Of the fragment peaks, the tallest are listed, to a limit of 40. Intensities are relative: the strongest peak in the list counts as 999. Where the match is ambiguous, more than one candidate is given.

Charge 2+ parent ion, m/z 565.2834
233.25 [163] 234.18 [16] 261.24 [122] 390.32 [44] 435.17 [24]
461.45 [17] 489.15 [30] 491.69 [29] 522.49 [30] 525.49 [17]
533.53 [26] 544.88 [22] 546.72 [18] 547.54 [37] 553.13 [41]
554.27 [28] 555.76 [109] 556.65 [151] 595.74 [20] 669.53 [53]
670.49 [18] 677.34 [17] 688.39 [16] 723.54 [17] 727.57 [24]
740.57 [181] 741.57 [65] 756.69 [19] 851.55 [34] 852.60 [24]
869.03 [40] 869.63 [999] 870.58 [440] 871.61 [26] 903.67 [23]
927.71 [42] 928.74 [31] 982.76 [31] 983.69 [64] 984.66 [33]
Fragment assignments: 233.25 -> a(2); 261.24 -> b(2); 390.32 -> b(3); 461.45 -> b(4); 522.49 -> y(4); 556.65 -> p-H2O 2+; 669.53 -> y(5); 670.49 -> y(5) iso1; 740.57 -> y(6); 741.57 -> y(6) iso1; 851.55 -> y(7)-H2O; 869.63 -> y(7); 982.76 -> y(8); 983.69 -> b(8); 984.66 -> b(8) iso1
Rank 1: FIEAM(+15.99)DFIK (near certain, 99%)
Mods: oxidation on M5
Chemical formula: C53H80N10O15S
Monoisotopic mass: 1128.5525 Da
Mass error: -0.3 ppm
Share of listed intensity explained: 64%
Bonds covered: 6 of 8

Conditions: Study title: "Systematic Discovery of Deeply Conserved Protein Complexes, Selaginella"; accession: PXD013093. Organism of origin: Selaginella moellendorffii. The sample: run type: fraction series; material: green tissue; extract: native protein extract, size exclusion chromatography; fraction: SEC fraction 20. The proteins underwent trypsin digestion. Spectrometer: Orbitrap Fusion Lumos. MS2 resolution: low (0.5 m/z tolerance).